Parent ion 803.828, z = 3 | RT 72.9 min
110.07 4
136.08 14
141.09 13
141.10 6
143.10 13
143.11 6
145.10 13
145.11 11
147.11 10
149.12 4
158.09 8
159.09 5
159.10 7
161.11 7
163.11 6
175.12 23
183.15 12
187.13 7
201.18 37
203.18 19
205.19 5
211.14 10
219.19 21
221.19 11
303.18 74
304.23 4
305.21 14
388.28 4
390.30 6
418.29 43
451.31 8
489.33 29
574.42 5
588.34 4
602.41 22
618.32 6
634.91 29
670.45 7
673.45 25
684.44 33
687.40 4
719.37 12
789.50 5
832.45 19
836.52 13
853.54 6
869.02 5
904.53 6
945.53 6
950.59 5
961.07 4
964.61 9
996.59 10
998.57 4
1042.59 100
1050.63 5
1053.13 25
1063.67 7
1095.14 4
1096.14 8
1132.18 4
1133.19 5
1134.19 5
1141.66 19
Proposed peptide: [iTRAQ8plex]-LALAYK[iTRAQ8plex]VPIITTVDGAR 99%
Molecular formula: C97[13C]14H189N27[15N]2O29
Theoretical neutral mass: 2408.4616 Da
Intensity explained: 63%
Bond coverage: 13 of 16
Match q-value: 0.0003
Measured neutral mass: 2408.462 Da
Order taken from the database: T12-D14, G15-A16
Peak assignments: 136.08: imm. Y; 158.09: y1-NH3; 175.12: y1; 183.15: internal-PI-CO; 211.14: internal-PI; 303.18: y3; 305.21: whole tag; 390.30: a1; 418.29: b1; 489.33: b2; 574.42: a3; 602.41: b3; 618.32: y6; 634.91: b6++; 673.45: b4; 684.44: b7++; 719.37: y7; 789.50: b9++; 832.45: y8; 836.52: b5; 869.02: y13++; 904.53: y14++; 945.53: y9; 961.07: y15++; 996.59: y16++; 1042.59: y10; 1141.66: y11

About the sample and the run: Organism(s): Triticum aestivum. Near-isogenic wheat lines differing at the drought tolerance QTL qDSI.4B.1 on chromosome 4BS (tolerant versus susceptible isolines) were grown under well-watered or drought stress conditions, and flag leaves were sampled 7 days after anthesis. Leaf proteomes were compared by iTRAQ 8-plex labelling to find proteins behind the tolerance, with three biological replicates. The protein sample was treated with trypsin for digestion. Instrument = Q Exactive HF.